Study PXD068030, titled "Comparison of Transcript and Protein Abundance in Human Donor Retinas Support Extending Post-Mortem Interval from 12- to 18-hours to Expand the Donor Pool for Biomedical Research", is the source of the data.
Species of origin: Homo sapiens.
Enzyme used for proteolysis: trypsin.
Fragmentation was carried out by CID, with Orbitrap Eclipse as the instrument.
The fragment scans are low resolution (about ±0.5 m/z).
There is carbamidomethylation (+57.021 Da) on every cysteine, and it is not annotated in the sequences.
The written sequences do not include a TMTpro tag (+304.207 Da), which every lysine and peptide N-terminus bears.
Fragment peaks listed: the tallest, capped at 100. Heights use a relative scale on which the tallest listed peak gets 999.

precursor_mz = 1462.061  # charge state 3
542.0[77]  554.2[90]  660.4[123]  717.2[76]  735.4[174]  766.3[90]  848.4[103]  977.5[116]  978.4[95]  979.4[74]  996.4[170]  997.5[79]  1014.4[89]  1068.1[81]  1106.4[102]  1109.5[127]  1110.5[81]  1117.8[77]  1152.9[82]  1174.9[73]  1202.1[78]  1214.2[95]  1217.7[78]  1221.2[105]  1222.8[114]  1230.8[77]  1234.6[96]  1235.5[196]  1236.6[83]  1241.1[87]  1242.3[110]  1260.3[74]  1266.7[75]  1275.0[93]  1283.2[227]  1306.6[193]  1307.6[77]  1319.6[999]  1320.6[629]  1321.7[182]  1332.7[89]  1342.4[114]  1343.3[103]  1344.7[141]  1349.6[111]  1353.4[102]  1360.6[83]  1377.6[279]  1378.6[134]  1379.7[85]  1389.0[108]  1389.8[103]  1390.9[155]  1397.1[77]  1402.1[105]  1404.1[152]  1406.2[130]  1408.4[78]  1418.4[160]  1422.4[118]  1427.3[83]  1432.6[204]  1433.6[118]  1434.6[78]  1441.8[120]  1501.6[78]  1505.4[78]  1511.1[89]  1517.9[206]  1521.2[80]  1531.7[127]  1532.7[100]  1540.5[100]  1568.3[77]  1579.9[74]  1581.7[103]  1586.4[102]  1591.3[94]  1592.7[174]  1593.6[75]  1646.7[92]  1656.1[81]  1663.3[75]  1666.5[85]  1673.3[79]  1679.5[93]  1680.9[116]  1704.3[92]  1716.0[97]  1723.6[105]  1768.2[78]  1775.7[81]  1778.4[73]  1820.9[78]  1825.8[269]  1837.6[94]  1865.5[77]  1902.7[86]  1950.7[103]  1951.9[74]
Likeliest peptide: DSLDLEEEAASGASSALEAGGSSGLEDVLPLLQQADELHR (near certain, 99%)
Molecular formula: C178[13C]7H300N48[15N]2O72 | Monoisotopic mass: 4383.1526 Da | Backbone bonds with an ion: 21 of 39 | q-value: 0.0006 | Precursor neutral mass: 4383.161 Da | Residues the ladder does not order: D1-D4, S11-A13, S15-A16, G20-L25, V28-L29, Q33-D36, E37-R40
Marked peaks: 554.2 = y4, 660.4 = y11++, 735.4 = b4, 766.3 = y13++, 848.4 = b5, 977.5 = b6, 996.4 = y8, 997.5 = y8 isotope, 1106.4 = b7, 1109.5 = y9, 1110.5 = y9 isotope, 1117.8 = y21++, 1152.9 = y22++, 1217.7 = y23++, 1235.5 = b8, 1236.6 = b8 isotope, 1306.6 = b9, 1307.6 = b9 isotope, 1319.6 = y11, 1320.6 = y11 isotope, 1349.6 = a10, 1353.4 = y26++, 1360.6 = b26-H2O++ or b10-NH3, 1377.6 = b10, 1378.6 = b10 isotope, 1427.3 = b27++, 1432.6 = y12 or y28++, 1531.7 = y13, 1532.7 = y13 isotope, 1581.7 = b30++, 1592.7 = b13, 1593.6 = b13 isotope, 1646.7 = y14, 1704.3 = y34++, 1775.7 = y15, 1825.8 = y36++, 1837.6 = b16